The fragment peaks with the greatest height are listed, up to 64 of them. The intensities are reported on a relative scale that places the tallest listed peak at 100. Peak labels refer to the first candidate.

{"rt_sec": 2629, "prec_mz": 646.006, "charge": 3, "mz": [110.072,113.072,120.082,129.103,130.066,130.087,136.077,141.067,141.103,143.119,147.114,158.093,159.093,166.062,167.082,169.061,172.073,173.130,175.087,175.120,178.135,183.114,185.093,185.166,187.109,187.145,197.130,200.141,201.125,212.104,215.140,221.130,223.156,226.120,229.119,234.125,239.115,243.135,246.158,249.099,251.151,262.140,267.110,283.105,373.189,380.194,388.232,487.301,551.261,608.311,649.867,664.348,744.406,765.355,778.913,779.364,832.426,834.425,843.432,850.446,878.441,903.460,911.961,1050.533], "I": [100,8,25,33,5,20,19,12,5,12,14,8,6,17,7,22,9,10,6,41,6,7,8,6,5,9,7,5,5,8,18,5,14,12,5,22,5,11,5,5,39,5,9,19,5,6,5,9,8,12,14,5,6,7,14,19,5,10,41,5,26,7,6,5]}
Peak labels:
mz,ion
175.12,y1+
246.16,y2+
487.30,y4+
744.41,y6+
649.87,y10++
778.91,y12++
843.43,y13++
911.96,y14++
608.31,y14+++
251.15,b2+
380.19,b3+
158.09,y1-NH3+
834.43,y13-H2O++
223.16,a2+
110.07,immonium H
Peptide call: IHEEEVRE[Carbamidomethyl]LQEQLAR
Reliability: 0.60
Neutral mass: 1934.996 Da

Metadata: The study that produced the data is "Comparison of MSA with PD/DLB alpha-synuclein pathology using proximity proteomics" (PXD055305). The sample material stems from Homo sapiens. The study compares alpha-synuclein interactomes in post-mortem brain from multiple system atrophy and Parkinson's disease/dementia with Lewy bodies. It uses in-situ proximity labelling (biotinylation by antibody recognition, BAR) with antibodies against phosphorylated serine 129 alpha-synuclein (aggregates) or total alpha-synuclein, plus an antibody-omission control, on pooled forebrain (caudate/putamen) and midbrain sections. Sample conditions: material: post-mortem brain sections (striatum and midbrain, pooled); extract: streptavidin bead capture of BAR-biotinylated proteins. Peptides were generated by digestion with trypsin. Setup: Orbitrap Fusion, HCD.